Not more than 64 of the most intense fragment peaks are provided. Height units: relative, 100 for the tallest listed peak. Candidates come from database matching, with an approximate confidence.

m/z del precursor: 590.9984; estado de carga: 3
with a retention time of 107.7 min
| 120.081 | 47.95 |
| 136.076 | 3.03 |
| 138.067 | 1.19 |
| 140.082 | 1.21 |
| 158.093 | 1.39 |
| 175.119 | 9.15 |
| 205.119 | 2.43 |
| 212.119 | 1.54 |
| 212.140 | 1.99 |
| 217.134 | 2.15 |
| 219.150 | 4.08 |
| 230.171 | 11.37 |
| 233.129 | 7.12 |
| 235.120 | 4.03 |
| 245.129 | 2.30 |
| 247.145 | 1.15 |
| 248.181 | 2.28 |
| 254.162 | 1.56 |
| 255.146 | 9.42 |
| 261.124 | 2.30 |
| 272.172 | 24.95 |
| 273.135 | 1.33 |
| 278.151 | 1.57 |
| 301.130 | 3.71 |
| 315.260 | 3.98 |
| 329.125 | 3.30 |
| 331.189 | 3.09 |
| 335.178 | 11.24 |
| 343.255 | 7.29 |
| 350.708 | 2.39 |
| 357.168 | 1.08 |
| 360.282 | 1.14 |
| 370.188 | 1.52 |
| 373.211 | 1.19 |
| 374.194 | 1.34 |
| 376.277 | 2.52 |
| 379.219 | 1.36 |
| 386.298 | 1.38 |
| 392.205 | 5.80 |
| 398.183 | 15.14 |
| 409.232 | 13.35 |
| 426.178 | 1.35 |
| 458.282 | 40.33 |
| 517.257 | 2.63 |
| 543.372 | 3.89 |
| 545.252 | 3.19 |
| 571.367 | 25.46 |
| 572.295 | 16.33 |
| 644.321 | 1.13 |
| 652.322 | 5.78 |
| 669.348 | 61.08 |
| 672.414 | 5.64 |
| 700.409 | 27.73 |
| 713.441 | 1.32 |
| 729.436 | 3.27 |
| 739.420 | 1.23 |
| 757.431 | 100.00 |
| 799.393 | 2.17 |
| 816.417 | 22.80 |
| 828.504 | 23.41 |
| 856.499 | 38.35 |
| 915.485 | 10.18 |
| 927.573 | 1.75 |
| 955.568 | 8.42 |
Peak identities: 120.081 imm F | 136.076 imm Y | 158.093 y1-17 | 175.119 y1 | 205.119 y3^2 | 217.134 internal-FP-28 | 219.150 internal-VF-28 | 230.171 tag ion | 233.129 internal-PY-28 | 235.120 internal-HP | 245.129 internal-FP | 247.145 internal-VF | 254.162 y2-18 | 255.146 y2-17 | 261.124 internal-PY | 272.172 y2 | 273.135 internal-YH-28 | 301.130 internal-YH | 315.260 a1 | 335.178 y5^2 | 343.255 b1 | 392.205 y3-17 | 398.183 internal-PYH | 409.232 y3 | 458.282 b2 | 543.372 a3 | 545.252 internal-FPYH | 571.367 b3 | 572.295 y4 | 652.322 y5-17 | 669.348 y5 | 672.414 a4 | 700.409 b4 | 729.436 a5 | 739.420 b5-18 | 757.431 b5 | 799.393 y6-17 | 816.417 y6 | 828.504 a6 | 856.499 b6 | 915.485 y7 | 927.573 a7 | 955.568 b7
Shortlist:
  (+229.16)-LDLEGVVFPYHPR [secure, 99%]
Mods: a TMT 6/10/11-plex tag on the N-terminus; Share of listed intensity explained: 94%; Bond coverage: 12 of 12; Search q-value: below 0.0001; From protein: Hyaluronan and proteoglycan link protein 4 (Hapln4, Q80WM4); Location: 159-171; Observed mass: 1769.973 Da

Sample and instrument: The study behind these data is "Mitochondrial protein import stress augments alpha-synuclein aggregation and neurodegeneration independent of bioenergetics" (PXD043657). Sample from Mus musculus. Conditions of this sample: material: spinal cord, Triton X-100 insoluble fraction; extract: 0.5% Triton X-100 insoluble fraction. Proteolysis was carried out with trypsin. MS instrument: Orbitrap Fusion Lumos.